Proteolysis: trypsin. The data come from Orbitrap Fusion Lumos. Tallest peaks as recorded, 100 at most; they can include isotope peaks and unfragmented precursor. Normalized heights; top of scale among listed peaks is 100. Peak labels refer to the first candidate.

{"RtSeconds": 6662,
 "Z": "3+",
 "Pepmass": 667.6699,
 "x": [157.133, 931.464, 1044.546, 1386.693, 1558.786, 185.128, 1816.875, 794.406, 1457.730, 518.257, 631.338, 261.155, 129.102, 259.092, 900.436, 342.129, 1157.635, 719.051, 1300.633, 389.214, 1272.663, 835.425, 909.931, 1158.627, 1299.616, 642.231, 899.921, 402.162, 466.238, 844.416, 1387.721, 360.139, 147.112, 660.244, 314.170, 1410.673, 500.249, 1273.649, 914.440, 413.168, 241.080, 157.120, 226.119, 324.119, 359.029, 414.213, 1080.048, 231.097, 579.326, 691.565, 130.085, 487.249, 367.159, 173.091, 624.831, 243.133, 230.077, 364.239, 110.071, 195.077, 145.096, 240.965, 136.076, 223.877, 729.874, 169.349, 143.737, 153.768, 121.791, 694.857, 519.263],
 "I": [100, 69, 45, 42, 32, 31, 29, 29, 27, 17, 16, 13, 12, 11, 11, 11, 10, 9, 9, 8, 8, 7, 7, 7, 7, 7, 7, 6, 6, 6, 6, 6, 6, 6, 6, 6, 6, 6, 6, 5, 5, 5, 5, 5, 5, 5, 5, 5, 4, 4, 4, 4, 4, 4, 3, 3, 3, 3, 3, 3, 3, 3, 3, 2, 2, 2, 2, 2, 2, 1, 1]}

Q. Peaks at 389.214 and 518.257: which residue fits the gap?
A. The gap is 129.043, which matches glutamate (E), residue mass 129.043.

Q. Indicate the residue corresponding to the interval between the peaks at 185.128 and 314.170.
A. The observed gap, 129.042, agrees with the residue mass of glutamate (E), 129.043.

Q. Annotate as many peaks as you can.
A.
mz,ion
110.071,immonium H
129.102,y1-H2O+
130.085,y1-NH3+
136.076,immonium Y
145.096,int. TA-CO
147.112,y1+
157.133,a2+
173.091,int. TA
185.128,b2+
230.077,int. ND
231.097,int. ET
241.080,int. EE-H2O
243.133,int. IE
259.092,int. EE
261.155,y2+
314.170,b3+
342.129,int. EET-H2O
360.139,int. EET
389.214,y3+
402.162,int. TAND
414.213,int. IHY
466.238,y7++
500.249,y4-H2O+
518.257,y4+
519.263,y4+ isotope
579.326,y9++
631.338,y5+
794.406,y6+
835.425,y14-H2O++
844.416,y14++
899.921,y15-H2O++
900.436,y15-NH3++
914.440,y7-NH3+
931.464,y7+
1044.546,y8+
1157.635,y9+
1272.663,y10+
1386.693,y11+
1457.730,y12+
1558.786,y13+
1816.875,y15+

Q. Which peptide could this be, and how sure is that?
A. AIEETANDIIHYIEQNK (99%)

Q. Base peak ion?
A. Ion a2+ is the peak at m/z 157.133: the first 2 residues (AI), charge 1+, minus CO.

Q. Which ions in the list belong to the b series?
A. b2 and b3.

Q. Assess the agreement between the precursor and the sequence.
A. The computed m/z is 667.6690; the error is therefore +1.4 ppm.

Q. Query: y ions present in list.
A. y1, y2, y3, y4, y5, y6, y7, y8, y9, y10, y11, y12, y13, y14 and y15.